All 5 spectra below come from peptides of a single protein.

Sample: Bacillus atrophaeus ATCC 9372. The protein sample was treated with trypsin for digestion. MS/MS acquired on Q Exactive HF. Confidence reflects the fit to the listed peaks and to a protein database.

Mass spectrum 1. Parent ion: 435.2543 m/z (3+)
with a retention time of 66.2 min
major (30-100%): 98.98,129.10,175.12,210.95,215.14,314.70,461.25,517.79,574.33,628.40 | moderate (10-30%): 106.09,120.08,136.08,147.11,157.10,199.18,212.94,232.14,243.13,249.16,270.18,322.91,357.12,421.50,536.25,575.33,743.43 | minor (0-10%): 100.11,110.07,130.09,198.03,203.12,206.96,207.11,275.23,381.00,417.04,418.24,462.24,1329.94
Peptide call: GVLLYLRQEGR 99%
Fragment annotation:
m/z 129.10: a2
m/z 136.08: Imm-Y
m/z 157.10: b2
m/z 175.12: y1
m/z 232.14: y2
m/z 270.18: b3
m/z 461.25: y7^2+
m/z 517.79: y8^2+
m/z 574.33: y9^2+

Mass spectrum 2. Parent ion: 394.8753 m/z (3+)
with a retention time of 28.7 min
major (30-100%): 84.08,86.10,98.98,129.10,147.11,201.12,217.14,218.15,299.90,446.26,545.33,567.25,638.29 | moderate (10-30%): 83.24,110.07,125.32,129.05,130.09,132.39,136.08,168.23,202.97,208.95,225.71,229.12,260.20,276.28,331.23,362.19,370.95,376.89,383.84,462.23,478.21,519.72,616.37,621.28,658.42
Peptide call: AGHTEAAVDLAK 99%
Fragment annotation:
m/z 84.08: Imm-K-NH3
m/z 86.10: Imm-L/I
m/z 110.07: Imm-H
m/z 129.10: y1-H2O
m/z 130.09: y1-NH3
m/z 147.11: y1
m/z 201.12: y2-NH3
m/z 218.15: y2
m/z 229.12: internal DL
m/z 331.23: y3
m/z 446.26: y4
m/z 478.21: b5-H2O
m/z 545.33: y5
m/z 567.25: b6
m/z 616.37: y6
m/z 638.29: b7

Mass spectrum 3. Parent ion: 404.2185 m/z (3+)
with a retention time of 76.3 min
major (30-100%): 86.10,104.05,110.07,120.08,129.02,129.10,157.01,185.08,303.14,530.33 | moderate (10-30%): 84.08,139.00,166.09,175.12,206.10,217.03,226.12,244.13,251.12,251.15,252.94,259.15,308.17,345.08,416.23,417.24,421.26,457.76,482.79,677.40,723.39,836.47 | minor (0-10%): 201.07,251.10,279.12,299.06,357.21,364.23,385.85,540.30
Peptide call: MDKLGHLLHF 99%
Fragment annotation:
m/z 84.08: Imm-K-NH3
m/z 86.10: Imm-L/I
m/z 104.05: Imm-M
m/z 110.07: Imm-H
m/z 120.08: Imm-F
m/z 166.09: y1
m/z 303.14: y2
m/z 308.17: internal LGH
m/z 357.21: internal DKL
m/z 364.23: internal HLL
m/z 416.23: y3
m/z 421.26: internal LGHL
m/z 482.79: y8^2+
m/z 540.30: y9^2+
m/z 723.39: y6
m/z 836.47: y7

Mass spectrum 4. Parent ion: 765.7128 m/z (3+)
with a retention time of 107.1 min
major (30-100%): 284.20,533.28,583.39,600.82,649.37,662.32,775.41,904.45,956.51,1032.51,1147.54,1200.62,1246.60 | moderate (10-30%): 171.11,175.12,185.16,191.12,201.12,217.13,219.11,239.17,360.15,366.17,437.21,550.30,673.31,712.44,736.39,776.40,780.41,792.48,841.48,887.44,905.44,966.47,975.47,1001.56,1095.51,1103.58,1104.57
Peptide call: EHVALVMGEEPFDEEPVLVR 98%
Fragment annotation:
m/z 175.12: y1
m/z 219.11: b4^2+
m/z 284.20: internal VAL
m/z 360.15: internal PFD
m/z 366.17: b3
m/z 437.21: b4
m/z 550.30: b5
m/z 583.39: y5
m/z 600.82: y10^2+
m/z 649.37: b6
m/z 712.44: y6
m/z 780.41: b7
m/z 841.48: y7
m/z 956.51: y8
m/z 966.47: b9
m/z 1095.51: b10
m/z 1103.58: y9
m/z 1200.62: y10

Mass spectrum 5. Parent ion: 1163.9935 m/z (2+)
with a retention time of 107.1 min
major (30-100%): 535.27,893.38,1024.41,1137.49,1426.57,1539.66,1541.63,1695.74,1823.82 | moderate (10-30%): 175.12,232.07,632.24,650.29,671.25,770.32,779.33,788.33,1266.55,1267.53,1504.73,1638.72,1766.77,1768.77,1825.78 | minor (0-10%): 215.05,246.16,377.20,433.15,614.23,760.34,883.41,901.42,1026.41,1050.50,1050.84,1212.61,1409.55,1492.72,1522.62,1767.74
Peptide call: AC(+57.02)GSQGAGVIC(+57.02)EIMNEDGTMAR 99%
Fragment annotation:
m/z 175.12: y1
m/z 232.07: b2
m/z 246.16: y2
m/z 377.20: y3
m/z 433.15: internal C(+57.02)GSQ
m/z 535.27: y5
m/z 614.23: b7-H2O
m/z 632.24: b7
m/z 650.29: y6
m/z 671.25: b8-H2O
m/z 760.34: a9
m/z 770.32: y13^2+
m/z 779.33: y7
m/z 788.33: b9
m/z 883.41: b10-H2O
m/z 893.38: y8
m/z 901.42: b10
m/z 1024.41: y9
m/z 1137.49: y10
m/z 1266.55: y11
m/z 1409.55: y12-NH3
m/z 1426.57: y12
m/z 1522.62: y13-NH3
m/z 1539.66: y13
m/z 1638.72: y14
m/z 1695.74: y15
m/z 1766.77: y16
m/z 1823.82: y17

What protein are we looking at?
Riboflavin biosynthesis protein RibBA (ribBA, A0ABM5LY42).

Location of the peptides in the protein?
AGHTEAAVDLAK (139-150), ACGSQGAGVICEIMNEDGTMAR (151-172), EHVALVMGEEPFDEEPVLVR (232-251), GVLLYLRQEGR (286-296), MDKLGHLLHF (389-398).

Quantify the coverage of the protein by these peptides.
75 of 398 residues, which is 19%.